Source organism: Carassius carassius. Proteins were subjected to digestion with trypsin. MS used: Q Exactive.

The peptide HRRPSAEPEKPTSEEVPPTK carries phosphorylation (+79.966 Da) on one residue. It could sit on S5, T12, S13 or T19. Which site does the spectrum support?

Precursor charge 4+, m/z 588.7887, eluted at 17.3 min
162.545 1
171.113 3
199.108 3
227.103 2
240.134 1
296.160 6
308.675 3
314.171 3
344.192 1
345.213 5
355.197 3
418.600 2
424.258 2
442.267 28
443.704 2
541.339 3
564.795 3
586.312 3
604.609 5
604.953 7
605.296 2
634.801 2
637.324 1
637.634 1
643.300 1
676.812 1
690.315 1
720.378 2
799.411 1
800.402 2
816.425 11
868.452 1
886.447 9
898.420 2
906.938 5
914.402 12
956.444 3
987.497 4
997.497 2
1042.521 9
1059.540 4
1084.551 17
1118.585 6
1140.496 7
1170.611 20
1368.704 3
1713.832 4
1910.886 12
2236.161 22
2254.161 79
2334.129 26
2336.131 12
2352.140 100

The site is S5, that is, HRRPS[Phospho]AEPEKPTSEEVPPTK. The assignment to S5 agrees with b7 at 914.402, y10 at 1084.551 and b9 at 1140.496, while the assignment to T12 does not. S5, not S13, is consistent with y8 at 886.447, b7 at 914.402 and y10 at 1084.551. y4 at 442.267, b7 at 914.402 and y10 at 1084.551 can be explained by S5 but not by T19.

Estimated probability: 0.99
Explained peaks: 296.16 = int PPT; 308.68 = b5-H3PO4++; 344.19 = b6-H3PO4++; 345.21 = y3; 355.20 = int PEK; 424.26 = y4-H2O; 442.27 = y4; 541.34 = y5; 604.61 = b15+++; 634.80 = b10++; 637.63 = b16+++; 799.41 = y7; 816.43 = b7-H3PO4; 868.45 = y8-H2O; 886.45 = y8; 914.40 = b7; 987.50 = y9; 1042.52 = b9-H3PO4; 1084.55 = y10; 1140.50 = b9; 1170.61 = b10-H3PO4; 1368.70 = b12-H3PO4; 1713.83 = b15-H3PO4; 1910.89 = b16; 2352.14 = p